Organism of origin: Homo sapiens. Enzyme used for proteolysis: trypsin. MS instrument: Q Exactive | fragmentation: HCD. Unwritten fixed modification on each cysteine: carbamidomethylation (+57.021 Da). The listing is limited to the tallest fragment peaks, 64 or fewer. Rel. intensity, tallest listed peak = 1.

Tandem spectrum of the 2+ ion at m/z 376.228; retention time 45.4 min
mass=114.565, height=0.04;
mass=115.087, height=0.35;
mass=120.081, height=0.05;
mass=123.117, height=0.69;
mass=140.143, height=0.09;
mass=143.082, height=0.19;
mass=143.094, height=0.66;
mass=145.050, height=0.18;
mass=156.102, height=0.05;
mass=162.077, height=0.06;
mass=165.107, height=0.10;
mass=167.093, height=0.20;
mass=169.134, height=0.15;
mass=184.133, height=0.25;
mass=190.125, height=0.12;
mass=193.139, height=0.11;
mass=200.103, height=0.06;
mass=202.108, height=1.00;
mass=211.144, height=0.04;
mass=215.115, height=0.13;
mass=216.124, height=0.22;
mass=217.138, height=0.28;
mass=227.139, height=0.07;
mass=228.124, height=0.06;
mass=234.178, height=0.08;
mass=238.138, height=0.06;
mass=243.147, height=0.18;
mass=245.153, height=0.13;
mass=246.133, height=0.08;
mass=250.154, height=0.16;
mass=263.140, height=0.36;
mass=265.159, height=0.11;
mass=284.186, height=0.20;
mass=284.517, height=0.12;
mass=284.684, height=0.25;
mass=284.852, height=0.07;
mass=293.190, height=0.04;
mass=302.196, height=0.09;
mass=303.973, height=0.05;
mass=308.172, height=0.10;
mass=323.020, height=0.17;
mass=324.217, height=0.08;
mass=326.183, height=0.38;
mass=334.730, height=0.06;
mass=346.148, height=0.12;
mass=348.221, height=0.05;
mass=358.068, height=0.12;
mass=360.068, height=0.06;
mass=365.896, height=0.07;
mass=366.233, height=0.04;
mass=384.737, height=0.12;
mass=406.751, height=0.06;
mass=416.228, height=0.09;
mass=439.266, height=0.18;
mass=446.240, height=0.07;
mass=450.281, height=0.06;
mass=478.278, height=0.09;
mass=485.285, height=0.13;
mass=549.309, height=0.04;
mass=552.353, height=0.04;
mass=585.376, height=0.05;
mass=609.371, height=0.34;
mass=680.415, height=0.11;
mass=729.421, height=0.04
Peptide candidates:
1) AAGIIHLG (98%)
Modifications: none; Formula: C34H58N10O9; Bond coverage: 5 of 7; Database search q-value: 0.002; Neutral mass: 750.441 Da; Cleavage: one end was not made by the enzyme; Order taken from the database: H6-G8
Fragment matches:
- y3, 326.183
- a2, 115.087
- y6, 609.371
- b2, 143.082
- y4, 439.266
- y7, 680.415
- y3-18, 308.172
- b3, 200.103
- y5, 552.353